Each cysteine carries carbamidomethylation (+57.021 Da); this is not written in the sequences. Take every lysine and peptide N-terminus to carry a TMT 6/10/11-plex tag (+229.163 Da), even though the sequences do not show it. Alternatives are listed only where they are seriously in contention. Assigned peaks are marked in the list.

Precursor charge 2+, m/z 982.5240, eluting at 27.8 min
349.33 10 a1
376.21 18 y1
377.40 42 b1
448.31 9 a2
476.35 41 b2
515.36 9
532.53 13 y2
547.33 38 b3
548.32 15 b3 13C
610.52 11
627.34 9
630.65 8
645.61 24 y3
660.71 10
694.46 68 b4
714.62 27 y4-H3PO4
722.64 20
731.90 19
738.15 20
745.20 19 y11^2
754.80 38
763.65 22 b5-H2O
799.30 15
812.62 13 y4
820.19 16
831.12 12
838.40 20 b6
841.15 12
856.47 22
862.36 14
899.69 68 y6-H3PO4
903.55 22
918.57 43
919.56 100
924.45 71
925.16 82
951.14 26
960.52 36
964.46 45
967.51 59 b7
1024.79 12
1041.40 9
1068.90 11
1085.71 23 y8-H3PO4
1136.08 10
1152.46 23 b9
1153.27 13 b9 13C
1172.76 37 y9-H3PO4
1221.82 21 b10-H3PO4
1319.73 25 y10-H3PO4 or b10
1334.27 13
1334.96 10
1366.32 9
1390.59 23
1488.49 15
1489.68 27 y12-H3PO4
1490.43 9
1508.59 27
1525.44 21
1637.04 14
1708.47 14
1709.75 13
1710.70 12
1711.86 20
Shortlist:
1) FVAFSGEGQS(ph)LRK, almost certain, 99%
PTMs: phosphorylation on S10
Monoisotopic mass: 1963.0334 Da
Matched intensity: 43%
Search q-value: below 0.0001
Order taken from the database: S5-G6, G8-Q9

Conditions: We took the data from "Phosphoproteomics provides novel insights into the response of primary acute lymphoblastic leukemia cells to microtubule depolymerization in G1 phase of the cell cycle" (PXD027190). Source species: Homo sapiens. The study asks which protein expression and phosphorylation changes follow microtubule depolymerization by vincristine in G1-phase primary acute lymphoblastic leukemia cells. Elutriated G1 cells were treated with vehicle or vincristine for 12 h, with or without palbociclib pretreatment to block death induction, in biological triplicate and measured by TMT-multiplexed phosphoproteomics and total proteomics. The sample: strain: ALL-5 primary acute lymphoblastic leukemia cells; material: cells (G1 phase, elutriated); health: acute lymphoblastic leukemia; medium: Iscove's Modified Dulbecco's Medium with supplements; extract: phosphopeptide enriched (TiO2 and Fe-NTA). Proteins were cut into peptides with trypsin. What were the spectra measured on? Orbitrap Fusion Lumos. The fragment scans are low resolution (about ±0.5 m/z).